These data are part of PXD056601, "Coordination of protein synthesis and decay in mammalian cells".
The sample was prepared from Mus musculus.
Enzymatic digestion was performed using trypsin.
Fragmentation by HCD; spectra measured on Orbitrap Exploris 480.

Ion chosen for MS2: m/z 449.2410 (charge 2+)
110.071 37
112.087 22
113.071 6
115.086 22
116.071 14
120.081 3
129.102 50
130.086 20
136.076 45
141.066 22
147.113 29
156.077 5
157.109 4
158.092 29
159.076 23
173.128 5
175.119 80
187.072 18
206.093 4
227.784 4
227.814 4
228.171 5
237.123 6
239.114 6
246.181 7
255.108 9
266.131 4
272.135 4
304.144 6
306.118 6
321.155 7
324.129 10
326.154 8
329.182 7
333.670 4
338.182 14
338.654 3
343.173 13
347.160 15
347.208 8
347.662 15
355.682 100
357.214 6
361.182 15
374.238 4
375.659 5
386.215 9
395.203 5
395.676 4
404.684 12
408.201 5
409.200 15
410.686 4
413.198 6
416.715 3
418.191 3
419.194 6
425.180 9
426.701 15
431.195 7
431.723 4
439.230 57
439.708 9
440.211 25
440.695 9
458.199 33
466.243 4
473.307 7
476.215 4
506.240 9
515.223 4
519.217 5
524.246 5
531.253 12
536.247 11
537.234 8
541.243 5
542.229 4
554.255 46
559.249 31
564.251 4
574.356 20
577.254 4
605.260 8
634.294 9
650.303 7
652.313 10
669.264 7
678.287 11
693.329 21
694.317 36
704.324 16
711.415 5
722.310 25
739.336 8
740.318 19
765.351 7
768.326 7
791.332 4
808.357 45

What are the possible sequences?
GEHTVQVK
Reliability: very high

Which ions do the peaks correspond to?
y1 147.113; y2 246.181; y3 374.238; y4 473.307; y5 574.356; y6 711.415; b2 187.072; b3 324.129; b4 425.180; b5 524.246; b6 652.313; y1-H2O 129.102; y1-NH3 130.086; y2-H2O 228.171; y3-NH3 357.214; y6-H2O^2+ 347.208; b3-H2O 306.118; b5-H2O 506.240; b6-H2O 634.294; a2 159.076; Imm-H 110.071
Probable second peptide in the scan: ADRDTYR [z=2] - y1 175.119; y2 338.182; b3 343.173; y3 439.230; b4 458.199; y4 554.255; b5 559.249; b6 722.310